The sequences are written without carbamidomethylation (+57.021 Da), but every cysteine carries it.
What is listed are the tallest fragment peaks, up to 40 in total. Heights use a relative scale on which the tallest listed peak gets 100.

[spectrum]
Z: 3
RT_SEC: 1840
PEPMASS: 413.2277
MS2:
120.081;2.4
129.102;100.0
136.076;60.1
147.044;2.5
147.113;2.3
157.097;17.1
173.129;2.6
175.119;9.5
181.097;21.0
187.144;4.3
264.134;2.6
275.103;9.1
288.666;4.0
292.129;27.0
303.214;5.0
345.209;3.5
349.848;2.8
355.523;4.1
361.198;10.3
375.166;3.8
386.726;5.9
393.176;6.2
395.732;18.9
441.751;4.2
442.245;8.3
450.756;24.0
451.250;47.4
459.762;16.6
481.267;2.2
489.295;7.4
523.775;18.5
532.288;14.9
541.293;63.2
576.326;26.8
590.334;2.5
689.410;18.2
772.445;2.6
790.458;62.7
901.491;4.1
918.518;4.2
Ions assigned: 129.102 -> a2, 136.076 -> Y immonium, 157.097 -> b2, 175.119 -> y1, 264.134 -> int YQ-CO, 288.666 -> y4(2+), 292.129 -> int YQ, 303.214 -> y2, 345.209 -> y5(2+), 361.198 -> y8(3+), 375.166 -> int YQT-H2O, 386.726 -> y6-H2O(2+), 393.176 -> int YQT, 395.732 -> y6(2+), 450.756 -> y7-H2O(2+), 451.250 -> y7-NH3(2+), 459.762 -> y7(2+), 489.295 -> y3, 541.293 -> y8(2+), 576.326 -> y4, 689.410 -> y5, 772.445 -> y6-H2O, 790.458 -> y6, 901.491 -> y7-NH3, 918.518 -> y7
Sequences that fit:
1. GVYQTLSWKR, 0.99
Theoretical neutral mass: 1236.6615 Da
Error: -0.2 ppm
Explained intensity: 84%
Neutral mass: 1236.661 Da
Stretches of unproven order: G1-V2

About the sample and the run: The sample: run type: standard. The experiment used HCD for fragmentation. Origin: chemical peptide synthesis.